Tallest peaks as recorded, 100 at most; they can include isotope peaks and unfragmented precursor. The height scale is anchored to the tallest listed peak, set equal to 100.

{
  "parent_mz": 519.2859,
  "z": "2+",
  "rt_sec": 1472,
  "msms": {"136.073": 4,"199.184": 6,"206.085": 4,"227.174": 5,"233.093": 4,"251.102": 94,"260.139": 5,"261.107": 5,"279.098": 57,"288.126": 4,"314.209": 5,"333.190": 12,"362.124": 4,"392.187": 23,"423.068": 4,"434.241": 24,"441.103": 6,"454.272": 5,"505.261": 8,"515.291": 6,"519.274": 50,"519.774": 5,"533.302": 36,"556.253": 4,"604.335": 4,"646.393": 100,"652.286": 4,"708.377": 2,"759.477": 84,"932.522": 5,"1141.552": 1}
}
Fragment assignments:
int(II)	227.17
a2	251.10
b2	279.10
int(IVT)	314.21
y2	333.19
b3	392.19
y3	434.24
b4	505.26
y4-18	515.29
y4	533.30
b5	604.34
y5	646.39
y6	759.48
Putative peptide: DYIIVTWK
Certainty: very high, 99%
PTMs: none; Cleavages seen: 5 of 7; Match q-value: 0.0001; Order taken from the database: D1-Y2, W7-K8

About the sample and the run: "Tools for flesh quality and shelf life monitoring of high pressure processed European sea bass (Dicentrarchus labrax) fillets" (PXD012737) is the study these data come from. Source species: Dicentrarchus labrax. Sample details: run type: pooled QC. Digested with trypsin. Instrument of acquisition: TripleTOF 5600.